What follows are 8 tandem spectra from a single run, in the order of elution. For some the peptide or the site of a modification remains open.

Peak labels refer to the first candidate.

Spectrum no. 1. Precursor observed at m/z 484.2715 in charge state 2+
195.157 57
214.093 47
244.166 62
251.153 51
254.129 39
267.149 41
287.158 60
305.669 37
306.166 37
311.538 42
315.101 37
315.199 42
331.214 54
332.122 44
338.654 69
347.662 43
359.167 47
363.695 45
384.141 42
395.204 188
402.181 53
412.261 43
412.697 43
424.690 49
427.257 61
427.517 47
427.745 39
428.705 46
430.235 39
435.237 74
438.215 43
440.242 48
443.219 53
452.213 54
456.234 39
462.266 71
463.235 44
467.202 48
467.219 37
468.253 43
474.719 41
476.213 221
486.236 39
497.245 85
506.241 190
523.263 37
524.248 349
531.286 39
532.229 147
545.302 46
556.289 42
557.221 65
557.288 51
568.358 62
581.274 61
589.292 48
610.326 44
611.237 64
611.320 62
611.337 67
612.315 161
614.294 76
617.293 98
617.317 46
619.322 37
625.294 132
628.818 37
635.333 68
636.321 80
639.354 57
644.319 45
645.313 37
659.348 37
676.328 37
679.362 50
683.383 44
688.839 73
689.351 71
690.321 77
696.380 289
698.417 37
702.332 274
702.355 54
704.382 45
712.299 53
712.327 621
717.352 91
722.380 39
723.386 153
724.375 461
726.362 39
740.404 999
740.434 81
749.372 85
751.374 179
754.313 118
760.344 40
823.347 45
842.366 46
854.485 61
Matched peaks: 244.166 (y_2) | 315.199 (y_3) | 412.261 (y_4) | 568.358 (y_5) | 683.383 (y_6) | 740.404 (y_7) | 556.289 (b_5) | 724.375 (b_7) | 723.386 (y_7-17) | 267.149 (b_3-18) | 635.333 (b_6-18) | 696.380 (a_7)
Assignment: [Carbamidomethyl]-GLGDRPAPK
Match probability: 40%
Other contenders: n/a

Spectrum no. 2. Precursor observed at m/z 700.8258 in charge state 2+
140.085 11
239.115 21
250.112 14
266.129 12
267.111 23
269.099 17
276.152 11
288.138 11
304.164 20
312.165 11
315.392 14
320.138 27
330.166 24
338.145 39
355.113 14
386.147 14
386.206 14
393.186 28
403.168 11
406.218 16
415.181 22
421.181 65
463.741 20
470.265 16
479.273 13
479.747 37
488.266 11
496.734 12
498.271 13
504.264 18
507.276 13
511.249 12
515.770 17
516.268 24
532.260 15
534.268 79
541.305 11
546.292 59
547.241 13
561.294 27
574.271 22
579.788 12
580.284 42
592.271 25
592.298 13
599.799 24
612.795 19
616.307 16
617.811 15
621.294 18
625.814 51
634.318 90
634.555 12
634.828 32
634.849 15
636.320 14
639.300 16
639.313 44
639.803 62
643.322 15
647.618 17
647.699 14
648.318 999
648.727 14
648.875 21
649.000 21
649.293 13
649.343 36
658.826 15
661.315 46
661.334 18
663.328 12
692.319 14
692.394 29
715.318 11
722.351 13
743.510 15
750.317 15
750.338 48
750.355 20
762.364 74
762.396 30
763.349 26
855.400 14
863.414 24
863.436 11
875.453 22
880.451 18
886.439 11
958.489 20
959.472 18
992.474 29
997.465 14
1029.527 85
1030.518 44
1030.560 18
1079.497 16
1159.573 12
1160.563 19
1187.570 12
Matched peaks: 304.164 (y_2) | 546.292 (y_4) | 661.315 (y_5) | 762.364 (y_6) | 875.453 (y_7) | 532.260 (y_8^2) | 267.111 (b_2) | 338.145 (b_3) | 639.300 (b_5) | 320.138 (b_3-18) | 621.294 (b_5-18) | 1079.497 (b_9-18) | 239.115 (a_2) | 692.319 (precursor-17^2)
Assignment: HEAM[Carbamidomethyl]ITDLEER
Match probability: 40%
Other contenders: n/a

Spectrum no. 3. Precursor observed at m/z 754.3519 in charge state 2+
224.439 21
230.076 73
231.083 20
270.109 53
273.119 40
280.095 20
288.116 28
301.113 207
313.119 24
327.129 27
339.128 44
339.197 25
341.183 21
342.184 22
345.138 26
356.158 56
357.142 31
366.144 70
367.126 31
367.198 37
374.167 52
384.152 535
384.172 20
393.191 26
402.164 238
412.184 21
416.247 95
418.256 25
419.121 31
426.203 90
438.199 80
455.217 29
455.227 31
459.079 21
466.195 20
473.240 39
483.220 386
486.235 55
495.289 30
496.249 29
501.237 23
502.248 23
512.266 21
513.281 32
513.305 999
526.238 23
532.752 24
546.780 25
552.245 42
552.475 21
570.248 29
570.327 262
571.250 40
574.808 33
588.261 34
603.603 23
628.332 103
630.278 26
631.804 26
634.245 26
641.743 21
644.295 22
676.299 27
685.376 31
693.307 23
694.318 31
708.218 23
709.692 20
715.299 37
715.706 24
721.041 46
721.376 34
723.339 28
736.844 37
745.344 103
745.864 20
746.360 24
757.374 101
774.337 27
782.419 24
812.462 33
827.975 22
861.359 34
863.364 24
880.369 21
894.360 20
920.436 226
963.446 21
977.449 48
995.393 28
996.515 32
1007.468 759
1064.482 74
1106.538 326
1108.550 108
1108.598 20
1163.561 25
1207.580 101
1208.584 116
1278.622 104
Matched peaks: 416.247 (y_4) | 513.305 (y_5) | 628.332 (y_6) | 757.374 (y_7) | 920.436 (y_8) | 1007.468 (y_9) | 1106.538 (y_10) | 1207.580 (y_11) | 1278.622 (y_12) | 230.076 (b_2) | 301.113 (b_3) | 402.164 (b_4) | 501.237 (b_5) | 588.261 (b_6) | 880.369 (b_8) | 995.393 (b_9) | 495.289 (y_5-18) | 384.152 (b_4-18) | 483.220 (b_5-18) | 570.248 (b_6-18) | 273.119 (a_3) | 374.167 (a_4) | 745.344 (precursor-18^2) | 367.198 (int(PPTA)) | 1208.584 (y_11 M+1)
Assignment: [Carbamidomethyl]-GDATVSYEDPPTAK
Match probability: 75%
Other contenders: n/a

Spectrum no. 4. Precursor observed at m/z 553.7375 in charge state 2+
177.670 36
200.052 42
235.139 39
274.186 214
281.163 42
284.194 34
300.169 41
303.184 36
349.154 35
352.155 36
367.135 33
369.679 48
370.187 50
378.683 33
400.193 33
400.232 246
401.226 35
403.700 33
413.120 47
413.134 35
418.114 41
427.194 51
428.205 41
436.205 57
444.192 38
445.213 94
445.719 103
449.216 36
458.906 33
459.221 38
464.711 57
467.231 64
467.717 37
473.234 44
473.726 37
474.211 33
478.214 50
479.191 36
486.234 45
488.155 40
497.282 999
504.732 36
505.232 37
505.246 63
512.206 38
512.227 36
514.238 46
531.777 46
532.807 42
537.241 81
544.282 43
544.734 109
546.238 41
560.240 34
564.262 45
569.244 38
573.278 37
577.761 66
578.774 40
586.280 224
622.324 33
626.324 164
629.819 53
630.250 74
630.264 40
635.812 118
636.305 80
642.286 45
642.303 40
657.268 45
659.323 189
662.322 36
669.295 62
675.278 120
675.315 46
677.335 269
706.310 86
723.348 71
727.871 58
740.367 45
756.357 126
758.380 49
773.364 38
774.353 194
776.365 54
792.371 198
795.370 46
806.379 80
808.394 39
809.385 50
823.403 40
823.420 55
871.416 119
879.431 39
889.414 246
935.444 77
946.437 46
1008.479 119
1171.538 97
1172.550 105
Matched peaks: 274.186 (y_2) | 677.335 (y_5) | 792.371 (y_6) | 889.414 (y_7) | 445.213 (y_7^2) | 946.437 (y_8) | 473.726 (y_8^2) | 774.353 (y_6-18) | 871.416 (y_7-18) | 436.205 (y_7-18^2) | 464.711 (y_8-18^2) | 200.052 (b_2-18) | 544.734 (precursor-18^2)
Assignment: C[Carbamidomethyl]GPDGQW[Dioxidation]VR
Match probability: 85%
Other contenders: n/a
Precursor mass error: -0.6 ppm
Matched intensity: 22%
Protein: Glucagon receptor (GCGR, P47871)

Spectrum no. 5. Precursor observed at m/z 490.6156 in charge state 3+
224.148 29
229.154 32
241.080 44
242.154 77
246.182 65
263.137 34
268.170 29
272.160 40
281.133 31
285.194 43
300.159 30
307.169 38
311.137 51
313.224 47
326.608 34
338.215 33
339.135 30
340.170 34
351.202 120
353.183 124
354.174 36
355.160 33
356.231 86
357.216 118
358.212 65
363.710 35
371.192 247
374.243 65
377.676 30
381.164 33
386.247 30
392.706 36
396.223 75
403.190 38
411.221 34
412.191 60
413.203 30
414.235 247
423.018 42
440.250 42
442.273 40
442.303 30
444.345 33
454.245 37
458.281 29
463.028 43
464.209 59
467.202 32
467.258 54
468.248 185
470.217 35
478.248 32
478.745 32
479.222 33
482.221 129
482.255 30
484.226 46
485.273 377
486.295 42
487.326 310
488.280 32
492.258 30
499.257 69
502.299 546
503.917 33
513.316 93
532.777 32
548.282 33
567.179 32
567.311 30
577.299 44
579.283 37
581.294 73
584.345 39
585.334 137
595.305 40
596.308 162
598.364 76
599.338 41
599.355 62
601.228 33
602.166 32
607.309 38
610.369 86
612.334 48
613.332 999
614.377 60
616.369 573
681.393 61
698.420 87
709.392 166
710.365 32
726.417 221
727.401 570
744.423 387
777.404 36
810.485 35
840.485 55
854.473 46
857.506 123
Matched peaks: 246.182 (y_2) | 374.243 (y_3) | 487.326 (y_4) | 616.369 (y_5) | 744.423 (y_6) | 857.506 (y_7) | 285.194 (b_2) | 414.235 (b_3) | 485.273 (b_4) | 613.332 (b_5) | 307.169 (b_5^2) | 726.417 (b_6) | 363.710 (b_6^2) | 854.473 (b_7) | 492.258 (b_8^2) | 229.154 (y_2-17) | 356.231 (y_3-18) | 357.216 (y_3-17) | 598.364 (y_5-18) | 599.338 (y_5-17) | 727.401 (y_6-17) | 840.485 (y_7-17) | 268.170 (b_2-17) | 396.223 (b_3-18) | 467.258 (b_4-18) | 468.248 (b_4-17) | 596.308 (b_5-17) | 709.392 (b_6-17) | 386.247 (a_3) | 585.334 (a_5) | 698.420 (a_6) | 353.183 (int(LQE-18)) | 371.192 (int(LQE))
Assignment: [Carbamidomethyl]-KVEAQLQELQVK
Match probability: 75%
Other contenders: n/a

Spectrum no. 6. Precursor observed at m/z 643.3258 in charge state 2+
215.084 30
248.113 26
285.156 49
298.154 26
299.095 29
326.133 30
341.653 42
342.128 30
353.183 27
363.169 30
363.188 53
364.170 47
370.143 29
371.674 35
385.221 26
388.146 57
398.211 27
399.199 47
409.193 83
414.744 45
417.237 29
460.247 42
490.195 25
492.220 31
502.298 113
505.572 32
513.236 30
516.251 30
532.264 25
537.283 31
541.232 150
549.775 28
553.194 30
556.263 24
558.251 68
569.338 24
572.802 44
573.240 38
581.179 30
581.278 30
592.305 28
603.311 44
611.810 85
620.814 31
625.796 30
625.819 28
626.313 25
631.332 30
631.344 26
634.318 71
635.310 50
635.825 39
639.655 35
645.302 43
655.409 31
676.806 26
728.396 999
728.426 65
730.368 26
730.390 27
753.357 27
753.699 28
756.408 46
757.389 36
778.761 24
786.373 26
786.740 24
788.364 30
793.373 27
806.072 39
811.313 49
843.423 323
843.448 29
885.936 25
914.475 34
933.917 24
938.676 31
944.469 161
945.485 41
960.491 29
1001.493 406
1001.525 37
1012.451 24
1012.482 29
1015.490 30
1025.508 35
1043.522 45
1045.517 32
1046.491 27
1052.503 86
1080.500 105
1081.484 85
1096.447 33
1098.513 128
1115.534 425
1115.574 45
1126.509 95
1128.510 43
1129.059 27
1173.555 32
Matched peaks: none made
Assignment: unknown

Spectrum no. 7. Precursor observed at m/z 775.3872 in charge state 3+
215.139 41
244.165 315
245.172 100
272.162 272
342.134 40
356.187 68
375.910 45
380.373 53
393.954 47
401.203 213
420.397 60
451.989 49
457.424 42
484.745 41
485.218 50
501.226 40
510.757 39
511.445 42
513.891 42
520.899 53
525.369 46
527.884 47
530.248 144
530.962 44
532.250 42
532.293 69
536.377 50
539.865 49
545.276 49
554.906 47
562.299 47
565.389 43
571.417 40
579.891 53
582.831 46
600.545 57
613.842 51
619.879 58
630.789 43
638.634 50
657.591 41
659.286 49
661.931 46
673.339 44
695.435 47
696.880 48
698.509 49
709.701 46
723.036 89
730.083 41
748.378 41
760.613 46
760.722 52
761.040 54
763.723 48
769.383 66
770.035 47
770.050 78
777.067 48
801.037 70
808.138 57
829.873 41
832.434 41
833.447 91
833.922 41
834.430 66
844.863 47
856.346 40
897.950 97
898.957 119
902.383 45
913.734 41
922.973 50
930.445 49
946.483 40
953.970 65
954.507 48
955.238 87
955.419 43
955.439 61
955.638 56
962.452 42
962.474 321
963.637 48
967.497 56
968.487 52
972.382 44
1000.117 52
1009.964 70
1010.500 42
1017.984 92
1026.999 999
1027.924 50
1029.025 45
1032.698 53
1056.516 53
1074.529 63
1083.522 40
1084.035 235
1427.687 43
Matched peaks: 967.497 (y_8) | 562.299 (y_9^2) | 833.447 (y_14^2) | 897.950 (y_15^2) | 962.474 (y_16^2) | 1026.999 (y_17^2) | 1083.522 (y_18^2) | 272.162 (b_2) | 401.203 (b_3) | 530.248 (b_4) | 659.286 (b_5) | 902.383 (b_7) | 953.970 (y_16-17^2) | 1017.984 (y_17-18^2) | 1074.529 (y_18-18^2) | 972.382 (b_8-17) | 955.439 (b_16-17^2) | 244.165 (a_2) | 769.383 (precursor-18^3)
Assignment: [Carbamidomethyl]-TLEEEDQSIVRPLETENHK
Match probability: 30%
Other contenders: n/a

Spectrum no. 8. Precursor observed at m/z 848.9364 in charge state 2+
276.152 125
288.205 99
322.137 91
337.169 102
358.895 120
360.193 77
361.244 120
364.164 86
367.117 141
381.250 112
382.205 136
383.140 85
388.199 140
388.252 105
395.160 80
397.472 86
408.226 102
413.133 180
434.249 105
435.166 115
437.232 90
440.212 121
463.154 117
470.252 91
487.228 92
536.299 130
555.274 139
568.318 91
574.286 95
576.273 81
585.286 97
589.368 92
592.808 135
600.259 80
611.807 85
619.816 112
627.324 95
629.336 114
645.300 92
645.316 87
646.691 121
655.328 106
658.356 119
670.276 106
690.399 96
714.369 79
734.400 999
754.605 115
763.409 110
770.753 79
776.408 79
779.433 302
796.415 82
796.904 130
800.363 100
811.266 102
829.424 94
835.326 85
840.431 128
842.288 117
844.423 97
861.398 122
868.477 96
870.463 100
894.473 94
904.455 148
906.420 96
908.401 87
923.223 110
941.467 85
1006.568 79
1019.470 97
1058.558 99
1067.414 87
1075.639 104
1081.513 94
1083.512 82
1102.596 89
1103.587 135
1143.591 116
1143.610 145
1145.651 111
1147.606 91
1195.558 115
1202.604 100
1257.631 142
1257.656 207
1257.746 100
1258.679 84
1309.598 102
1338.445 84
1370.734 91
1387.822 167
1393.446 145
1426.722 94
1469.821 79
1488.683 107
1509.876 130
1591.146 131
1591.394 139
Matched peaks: 276.152 (y_2) | 779.433 (y_6) | 1006.568 (y_8) | 1143.610 (y_9) | 1257.656 (y_11) | 629.336 (y_11^2) | 1370.734 (y_12) | 734.400 (y_13^2) | 440.212 (b_4) | 1195.558 (b_11) | 840.431 (precursor-17^2)
Assignment: [Carbamidomethyl]-GDPIGGHINNYLLEK
Match probability: 75%
Other contenders: n/a

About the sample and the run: The specimen is from Homo sapiens. Sample conditions: strain: FreeStyle 293-F; material: cells; treatment: vehicle (DMSO); time: 10 min. Proteolysis was carried out with trypsin.